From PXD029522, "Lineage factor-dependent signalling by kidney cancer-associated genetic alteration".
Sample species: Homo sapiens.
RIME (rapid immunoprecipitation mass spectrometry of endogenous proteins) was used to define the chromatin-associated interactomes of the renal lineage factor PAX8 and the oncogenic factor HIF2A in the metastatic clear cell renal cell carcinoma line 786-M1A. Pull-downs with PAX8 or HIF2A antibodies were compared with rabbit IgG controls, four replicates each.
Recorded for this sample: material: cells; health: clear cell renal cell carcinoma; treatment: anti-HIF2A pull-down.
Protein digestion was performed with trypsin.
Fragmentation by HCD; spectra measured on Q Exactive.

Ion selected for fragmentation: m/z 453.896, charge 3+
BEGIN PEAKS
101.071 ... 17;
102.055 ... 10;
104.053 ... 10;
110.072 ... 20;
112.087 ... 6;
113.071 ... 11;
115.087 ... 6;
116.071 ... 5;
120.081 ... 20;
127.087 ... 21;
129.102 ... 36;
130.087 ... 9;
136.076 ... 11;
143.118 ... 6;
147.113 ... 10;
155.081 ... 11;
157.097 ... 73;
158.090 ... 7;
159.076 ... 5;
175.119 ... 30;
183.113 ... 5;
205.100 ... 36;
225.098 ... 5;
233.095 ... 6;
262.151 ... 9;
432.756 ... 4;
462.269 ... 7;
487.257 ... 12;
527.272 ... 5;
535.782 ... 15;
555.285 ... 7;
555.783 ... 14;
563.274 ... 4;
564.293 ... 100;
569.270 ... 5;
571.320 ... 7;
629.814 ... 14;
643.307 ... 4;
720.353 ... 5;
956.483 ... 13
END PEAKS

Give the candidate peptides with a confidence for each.
1. TMGPPREELSSR (0.99)

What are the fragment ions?
175.119 y1 | 262.151 y2 | 462.269 y4 | 720.353 y6 | 487.257 y8^2 | 535.782 y9^2 | 564.293 y10^2 | 629.814 y11^2 | 233.095 b2 | 158.090 y1-NH3 | 956.483 y8-NH3 | 527.272 y9-NH3^2 | 555.285 y10-H2O^2 | 555.783 y10-NH3^2 | 205.100 a2 | 127.087 int(GP-CO) | 155.081 int(GP) | 102.055 E immonium | 104.053 M immonium | 112.087 R-NH3 immonium

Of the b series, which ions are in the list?
b2.

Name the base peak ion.
m/z 564.293 is y10^2: the last 10 residues (GPPREELSSR), charge 2+.

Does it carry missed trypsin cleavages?
1; cleavage was missed after R6.

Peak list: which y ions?
y1, y2, y4, y6, y8, y9, y10 and y11.